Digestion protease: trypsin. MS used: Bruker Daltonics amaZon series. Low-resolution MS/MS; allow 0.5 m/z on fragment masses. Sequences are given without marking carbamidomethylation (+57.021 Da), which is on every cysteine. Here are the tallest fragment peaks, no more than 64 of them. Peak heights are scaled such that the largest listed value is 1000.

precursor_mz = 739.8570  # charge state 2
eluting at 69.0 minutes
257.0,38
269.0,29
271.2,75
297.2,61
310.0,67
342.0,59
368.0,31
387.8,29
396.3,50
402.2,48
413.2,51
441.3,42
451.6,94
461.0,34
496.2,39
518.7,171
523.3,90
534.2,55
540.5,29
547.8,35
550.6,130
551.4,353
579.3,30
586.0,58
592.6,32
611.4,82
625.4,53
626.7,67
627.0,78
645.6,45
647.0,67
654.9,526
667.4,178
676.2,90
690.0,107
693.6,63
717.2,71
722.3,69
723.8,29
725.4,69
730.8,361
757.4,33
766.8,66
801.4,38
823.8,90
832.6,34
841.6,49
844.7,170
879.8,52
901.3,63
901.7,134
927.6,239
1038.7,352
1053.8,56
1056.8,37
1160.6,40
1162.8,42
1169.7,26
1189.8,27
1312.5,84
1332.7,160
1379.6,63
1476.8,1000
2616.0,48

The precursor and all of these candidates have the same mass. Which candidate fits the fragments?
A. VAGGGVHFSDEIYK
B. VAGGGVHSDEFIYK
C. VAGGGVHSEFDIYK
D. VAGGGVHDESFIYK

Chosen: A (VAGGGVHFSDEIYK). Tally of matched b and y ions: 16 for A, 13 for B, 13 for C and 14 for D.

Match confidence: confident
Fragment assignments:
  413.2 a(6)
  441.3 b(6)
  451.6 y(7)^2
  550.6 a(7)
  626.7 y(11)^2
  654.9 y(12)^2
  667.4 y(5)
  725.4 b(8)
  730.8 p-H2O^2
  901.7 y(7)
  927.6 b(10)
  1038.7 y(8)
  1056.8 b(11)
  1169.7 b(12)
  1332.7 b(13)
  1379.6 y(13)